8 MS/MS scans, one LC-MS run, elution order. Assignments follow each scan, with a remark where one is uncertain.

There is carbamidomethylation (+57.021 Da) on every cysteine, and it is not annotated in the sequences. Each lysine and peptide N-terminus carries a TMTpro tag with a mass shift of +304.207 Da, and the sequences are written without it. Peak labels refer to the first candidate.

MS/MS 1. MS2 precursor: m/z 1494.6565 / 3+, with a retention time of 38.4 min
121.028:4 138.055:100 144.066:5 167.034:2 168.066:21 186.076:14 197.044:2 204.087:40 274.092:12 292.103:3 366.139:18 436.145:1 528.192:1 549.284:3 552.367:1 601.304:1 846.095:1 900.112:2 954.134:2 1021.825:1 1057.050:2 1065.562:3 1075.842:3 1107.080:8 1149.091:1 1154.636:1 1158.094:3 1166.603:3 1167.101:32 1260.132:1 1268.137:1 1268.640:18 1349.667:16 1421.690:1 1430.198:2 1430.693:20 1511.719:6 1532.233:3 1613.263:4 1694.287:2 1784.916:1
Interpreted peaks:
552.37 → y2 +TK
1154.64 → y7
549.28 → b2 +ED
138.06 → oxonium HexNAc fragment
144.07 → oxonium HexNAc fragment
168.07 → oxonium HexNAc-2H2O
186.08 → oxonium HexNAc-H2O
204.09 → oxonium HexNAc
274.09 → oxonium NeuAc-H2O
292.10 → oxonium NeuAc
366.14 → oxonium HexHexNAc
528.19 → oxonium Hex2HexNAc
846.10 → Y2+++
900.11 → Y3+++
954.13 → Y4+++
1065.56 → Y0++
1167.10 → Y1++
1268.64 → Y2++
1349.67 → Y3++
1430.69 → Y4++
1511.72 → Y5++
Plausible peptides:
1. EDALNETRESETK plus an N-glycan near 2352 Da; its composition is open (highly likely)

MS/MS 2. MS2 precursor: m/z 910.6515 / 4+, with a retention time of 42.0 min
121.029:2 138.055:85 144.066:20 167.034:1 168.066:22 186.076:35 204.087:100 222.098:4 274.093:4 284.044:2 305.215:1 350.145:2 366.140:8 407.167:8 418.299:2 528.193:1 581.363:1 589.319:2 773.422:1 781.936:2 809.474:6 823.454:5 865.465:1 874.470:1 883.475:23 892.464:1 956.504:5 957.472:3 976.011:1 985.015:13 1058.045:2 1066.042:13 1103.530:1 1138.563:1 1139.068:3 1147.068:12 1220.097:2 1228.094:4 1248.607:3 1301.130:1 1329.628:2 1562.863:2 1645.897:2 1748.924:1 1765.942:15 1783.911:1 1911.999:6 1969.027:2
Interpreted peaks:
418.30 → b1 +L
581.36 → b2 +Y
809.47 → b4 +LD
138.06 → oxonium HexNAc fragment
144.07 → oxonium HexNAc fragment
168.07 → oxonium HexNAc-2H2O
186.08 → oxonium HexNAc-H2O
204.09 → oxonium HexNAc
366.14 → oxonium HexHexNAc
528.19 → oxonium Hex2HexNAc
589.32 → Y1+++
781.94 → Y0++
883.48 → Y1++
956.50 → Y1+Fuc++
985.02 → Y2++
1058.05 → Y2+Fuc++
1066.04 → Y3++
1147.07 → Y4++
1228.09 → Y5++
1562.86 → Y0
1765.94 → Y1
1912.00 → Y1+Fuc
1969.03 → Y2
305.22 → tag ion
Plausible peptides:
1. LYLDHNNLTR, glycosylated (about 2077 Da of glycan, composition uncertain) (highly likely)

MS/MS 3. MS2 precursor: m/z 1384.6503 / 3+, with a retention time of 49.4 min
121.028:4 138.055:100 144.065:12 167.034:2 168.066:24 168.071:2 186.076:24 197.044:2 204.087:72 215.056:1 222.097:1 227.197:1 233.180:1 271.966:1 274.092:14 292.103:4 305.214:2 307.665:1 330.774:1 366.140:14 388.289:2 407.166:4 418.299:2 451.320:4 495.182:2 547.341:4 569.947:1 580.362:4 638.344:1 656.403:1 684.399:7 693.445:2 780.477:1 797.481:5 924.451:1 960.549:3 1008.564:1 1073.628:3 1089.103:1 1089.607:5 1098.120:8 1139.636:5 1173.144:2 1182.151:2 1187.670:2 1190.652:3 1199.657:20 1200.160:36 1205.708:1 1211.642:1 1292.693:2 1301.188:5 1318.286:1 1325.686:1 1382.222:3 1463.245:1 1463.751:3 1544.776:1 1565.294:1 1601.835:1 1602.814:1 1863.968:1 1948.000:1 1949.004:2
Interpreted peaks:
451.32 → y1 +K
580.36 → y2 +E
693.45 → y3 +I
780.48 → y4 +S
1008.56 → y6 +NN
418.30 → b1 +L
547.34 → b2 +E
684.40 → b3 +H
797.48 → b4 +L
960.55 → b5 +Y
1073.63 → b6 +L
1187.67 → b7 +N
656.40 → a3
138.06 → oxonium HexNAc fragment
144.07 → oxonium HexNAc fragment
168.07 → oxonium HexNAc-2H2O
186.08 → oxonium HexNAc-H2O
204.09 → oxonium HexNAc
274.09 → oxonium NeuAc-H2O
292.10 → oxonium NeuAc
366.14 → oxonium HexHexNAc
1098.12 → Y0++
1199.66 → Y1++
1301.19 → Y2++
1382.22 → Y3++
1463.25 → Y4++
305.21 → tag ion
1200.16 → Y1++ iso1
1463.75 → Y4++ iso1
Plausible peptides:
1. LEHLYLNN[Glycan:HexNAc5Hex4NeuAc1]NSIEK as its M+2 isotope (highly likely)
Molecular formula: C161[13C]14H283N27[15N]4O82
Explained intensity: 86%
Backbone bonds with an ion: 11 of 12

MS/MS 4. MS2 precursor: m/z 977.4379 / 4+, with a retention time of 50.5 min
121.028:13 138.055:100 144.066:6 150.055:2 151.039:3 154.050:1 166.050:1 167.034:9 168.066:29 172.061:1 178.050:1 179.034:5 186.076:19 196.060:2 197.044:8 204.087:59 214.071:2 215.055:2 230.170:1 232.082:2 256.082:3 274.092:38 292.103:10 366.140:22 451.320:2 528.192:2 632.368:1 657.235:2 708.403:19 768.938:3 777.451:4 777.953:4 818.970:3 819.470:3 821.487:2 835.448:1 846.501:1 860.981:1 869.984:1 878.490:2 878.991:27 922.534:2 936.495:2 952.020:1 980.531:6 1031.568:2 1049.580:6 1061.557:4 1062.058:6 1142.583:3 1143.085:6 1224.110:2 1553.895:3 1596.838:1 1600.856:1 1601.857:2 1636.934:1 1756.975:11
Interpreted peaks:
451.32 → y1 +K
708.40 → y3 +PC
821.49 → y4 +L
922.53 → y5 +T
632.37 → b4
846.50 → b6 +TL
138.06 → oxonium HexNAc fragment
144.07 → oxonium HexNAc fragment
168.07 → oxonium HexNAc-2H2O
186.08 → oxonium HexNAc-H2O
204.09 → oxonium HexNAc
274.09 → oxonium NeuAc-H2O
292.10 → oxonium NeuAc
366.14 → oxonium HexHexNAc
528.19 → oxonium Hex2HexNAc
657.24 → oxonium HexHexNAcNeuAc
777.45 → Y0++
878.99 → Y1++
952.02 → Y1+Fuc++
980.53 → Y2++
1061.56 → Y3++
1142.58 → Y4++
1553.90 → Y0
1756.98 → Y1
777.95 → Y0++ iso1
1062.06 → Y3++ iso1
1143.09 → Y4++ iso1
Plausible peptides:
1. GGN[Glycan:HexNAc4Hex5Fuc1NeuAc2]VTLPCK as its M+2 isotope (highly likely)
Molecular formula: C145[13C]14H264N20[15N]4O84S
Explained intensity: 82%
Backbone bonds with an ion: 4 of 8

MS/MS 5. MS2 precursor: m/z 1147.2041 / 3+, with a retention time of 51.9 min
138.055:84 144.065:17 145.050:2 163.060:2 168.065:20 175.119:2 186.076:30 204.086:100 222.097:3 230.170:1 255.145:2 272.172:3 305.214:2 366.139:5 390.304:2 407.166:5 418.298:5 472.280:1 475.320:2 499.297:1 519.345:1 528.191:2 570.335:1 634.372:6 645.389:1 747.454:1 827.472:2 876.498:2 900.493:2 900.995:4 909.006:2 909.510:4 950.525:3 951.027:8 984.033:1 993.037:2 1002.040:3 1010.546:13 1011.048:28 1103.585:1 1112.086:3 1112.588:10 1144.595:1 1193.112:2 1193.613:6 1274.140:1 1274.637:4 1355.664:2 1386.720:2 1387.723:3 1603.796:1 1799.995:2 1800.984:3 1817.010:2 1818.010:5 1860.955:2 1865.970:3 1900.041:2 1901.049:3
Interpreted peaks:
175.12 → y1 +R
272.17 → y2 +P
499.30 → y4 +NI
570.34 → y5 +A
827.47 → y8 +GSL
418.30 → b1 +I
519.35 → b2 +T
634.37 → b3 +D
747.45 → b4 +I
876.50 → b5 +E
255.15 → y2-NH3
390.30 → a1
138.06 → oxonium HexNAc fragment
144.07 → oxonium HexNAc fragment
168.07 → oxonium HexNAc-2H2O
186.08 → oxonium HexNAc-H2O
204.09 → oxonium HexNAc
366.14 → oxonium HexHexNAc
528.19 → oxonium Hex2HexNAc
909.01 → Y0++
1010.55 → Y1++
1112.09 → Y2++
1193.11 → Y3++
1274.14 → Y4++
1817.01 → Y0
305.21 → tag ion
909.51 → Y0++ iso1
1011.05 → Y1++ iso1
Plausible peptides:
1. ITDIEN[Glycan:HexNAc4Hex5]GSLANIPR (highly likely)
Molecular formula: C134[13C]7H236N24[15N]2O71
Explained intensity: 79%
Backbone bonds with an ion: 10 of 13

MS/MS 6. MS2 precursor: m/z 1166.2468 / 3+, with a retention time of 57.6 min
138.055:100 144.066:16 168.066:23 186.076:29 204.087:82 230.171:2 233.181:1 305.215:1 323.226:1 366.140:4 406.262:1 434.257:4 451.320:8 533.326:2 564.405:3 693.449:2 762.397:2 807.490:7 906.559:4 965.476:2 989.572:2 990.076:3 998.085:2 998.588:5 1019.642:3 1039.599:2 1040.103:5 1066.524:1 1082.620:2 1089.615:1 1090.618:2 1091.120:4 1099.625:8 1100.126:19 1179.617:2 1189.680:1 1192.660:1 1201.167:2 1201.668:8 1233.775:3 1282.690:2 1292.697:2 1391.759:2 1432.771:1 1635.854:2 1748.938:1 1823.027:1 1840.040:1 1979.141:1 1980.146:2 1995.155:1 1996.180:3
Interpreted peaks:
451.32 → y1 +K
564.41 → y2 +L
693.45 → y3 +E
807.49 → y4 +N
906.56 → y5 +V
1019.64 → y6 +L
1233.78 → y8 +TL
434.26 → b1 +E
533.33 → b2 +V
762.40 → b4 +ND
1089.62 → b7 +TLL
406.26 → a1
138.06 → oxonium HexNAc fragment
144.07 → oxonium HexNAc fragment
168.07 → oxonium HexNAc-2H2O
186.08 → oxonium HexNAc-H2O
204.09 → oxonium HexNAc
366.14 → oxonium HexHexNAc
998.09 → Y0++
1099.63 → Y1++
1201.17 → Y2++
1995.16 → Y0
305.22 → tag ion
1090.62 → b7 iso1
1100.13 → Y1++ iso1
Plausible peptides:
1. EVN[Glycan:HexNAc5Hex3]DTLLVNELK (highly likely)
Molecular formula: C134[13C]14H248N22[15N]4O68
Explained intensity: 84%
Backbone bonds with an ion: 9 of 11

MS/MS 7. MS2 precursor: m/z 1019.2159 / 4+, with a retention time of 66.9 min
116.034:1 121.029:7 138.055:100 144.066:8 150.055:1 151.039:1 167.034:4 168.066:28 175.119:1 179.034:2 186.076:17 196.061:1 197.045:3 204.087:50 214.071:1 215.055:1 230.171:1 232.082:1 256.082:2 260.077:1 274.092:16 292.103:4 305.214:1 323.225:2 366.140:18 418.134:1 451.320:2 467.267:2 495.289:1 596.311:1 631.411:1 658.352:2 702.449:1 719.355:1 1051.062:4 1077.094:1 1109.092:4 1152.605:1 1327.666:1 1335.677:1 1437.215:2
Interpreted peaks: none made
Plausible peptides: no peptide assigned

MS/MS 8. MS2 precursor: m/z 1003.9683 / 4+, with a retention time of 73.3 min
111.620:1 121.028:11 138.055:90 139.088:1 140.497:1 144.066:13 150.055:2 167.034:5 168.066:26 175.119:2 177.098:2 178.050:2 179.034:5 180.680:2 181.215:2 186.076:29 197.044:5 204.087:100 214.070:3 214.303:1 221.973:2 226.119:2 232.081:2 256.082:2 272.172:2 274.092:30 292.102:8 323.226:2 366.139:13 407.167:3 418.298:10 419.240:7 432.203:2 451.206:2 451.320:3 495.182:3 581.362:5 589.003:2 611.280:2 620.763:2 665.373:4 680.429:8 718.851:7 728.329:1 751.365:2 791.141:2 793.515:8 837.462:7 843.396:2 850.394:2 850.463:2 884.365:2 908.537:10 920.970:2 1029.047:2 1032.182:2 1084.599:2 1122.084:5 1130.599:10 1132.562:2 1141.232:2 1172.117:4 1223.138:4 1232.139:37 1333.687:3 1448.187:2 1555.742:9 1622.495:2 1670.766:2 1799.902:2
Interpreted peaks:
175.12 → y1 +R
272.17 → y2 +P
419.24 → y3 +F
665.37 → y5 +FV
837.46 → y7 +TA
418.30 → b1 +I
581.36 → b2 +Y
680.43 → b3 +V
793.52 → b4 +L
908.54 → b5 +D
138.06 → oxonium HexNAc fragment
144.07 → oxonium HexNAc fragment
168.07 → oxonium HexNAc-2H2O
186.08 → oxonium HexNAc-H2O
204.09 → oxonium HexNAc
366.14 → oxonium HexHexNAc
1130.60 → Y0++
1232.14 → Y1++
1333.69 → Y2++
Plausible peptides:
1. IYVLDGTQNDTAFVFPR carrying about 1753 Da of N-glycan of unsettled composition (highly likely)

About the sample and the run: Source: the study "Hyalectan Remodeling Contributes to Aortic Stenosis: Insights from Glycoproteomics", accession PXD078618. Species sampled: Homo sapiens. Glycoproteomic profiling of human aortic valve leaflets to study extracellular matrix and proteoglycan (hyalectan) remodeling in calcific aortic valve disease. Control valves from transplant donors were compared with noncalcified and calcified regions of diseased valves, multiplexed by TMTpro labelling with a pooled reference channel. Peptides were produced with trypsin as the protease. Instrument: Orbitrap Ascend; fragmentation: HCD.